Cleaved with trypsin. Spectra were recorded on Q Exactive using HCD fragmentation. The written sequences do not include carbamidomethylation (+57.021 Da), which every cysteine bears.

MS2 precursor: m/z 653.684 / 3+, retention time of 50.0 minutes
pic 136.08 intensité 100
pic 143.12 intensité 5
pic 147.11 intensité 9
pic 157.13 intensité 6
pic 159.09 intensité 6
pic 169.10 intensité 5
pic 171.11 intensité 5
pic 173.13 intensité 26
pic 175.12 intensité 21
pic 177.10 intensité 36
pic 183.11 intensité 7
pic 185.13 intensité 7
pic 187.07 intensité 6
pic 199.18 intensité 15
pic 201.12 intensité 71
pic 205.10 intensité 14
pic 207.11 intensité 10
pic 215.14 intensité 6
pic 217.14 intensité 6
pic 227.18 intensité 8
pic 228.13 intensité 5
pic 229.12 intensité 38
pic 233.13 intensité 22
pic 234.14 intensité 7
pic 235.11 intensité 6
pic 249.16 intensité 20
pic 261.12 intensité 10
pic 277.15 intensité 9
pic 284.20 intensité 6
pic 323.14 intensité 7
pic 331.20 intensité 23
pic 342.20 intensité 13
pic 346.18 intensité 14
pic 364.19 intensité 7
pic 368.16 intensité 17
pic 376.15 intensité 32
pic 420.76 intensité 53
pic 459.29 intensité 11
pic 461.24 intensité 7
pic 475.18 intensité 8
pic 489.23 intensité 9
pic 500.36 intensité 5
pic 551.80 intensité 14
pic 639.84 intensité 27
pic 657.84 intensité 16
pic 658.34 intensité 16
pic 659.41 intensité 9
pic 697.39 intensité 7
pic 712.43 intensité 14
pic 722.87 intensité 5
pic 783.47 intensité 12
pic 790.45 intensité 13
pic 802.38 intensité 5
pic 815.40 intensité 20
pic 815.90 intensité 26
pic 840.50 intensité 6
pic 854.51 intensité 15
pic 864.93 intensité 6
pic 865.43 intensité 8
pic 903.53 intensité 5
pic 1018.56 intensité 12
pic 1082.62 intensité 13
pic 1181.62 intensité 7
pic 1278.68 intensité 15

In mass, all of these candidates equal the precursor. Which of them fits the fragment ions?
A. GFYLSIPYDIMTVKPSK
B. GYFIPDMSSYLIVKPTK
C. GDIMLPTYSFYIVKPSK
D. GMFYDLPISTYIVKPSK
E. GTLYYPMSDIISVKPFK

A, GFYLSIPYDIMTVKPSK. For the b and y ions, the match counts are 13 for A, 2 for B, 4 for C, 4 for D and 1 for E.

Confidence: 99%
Peak identities: 136.08 [imm. Y]; 177.10 [a2]; 376.15 [internal-PYD]; 639.84 [y11 2+]; 331.20 [y3]; 368.16 [b3]; 1278.68 [y11]; 205.10 [b2]; 346.18 [internal-YLS-H2O]; 790.45 [y7]; 1018.56 [y9]; 459.29 [y4]; 147.11 [y1]; 489.23 [internal-IPYD]; 659.41 [y6]; 364.19 [internal-YLS]; 234.14 [y2]; 461.24 [internal-SIPY]; 1181.62 [y10]; 903.53 [y8]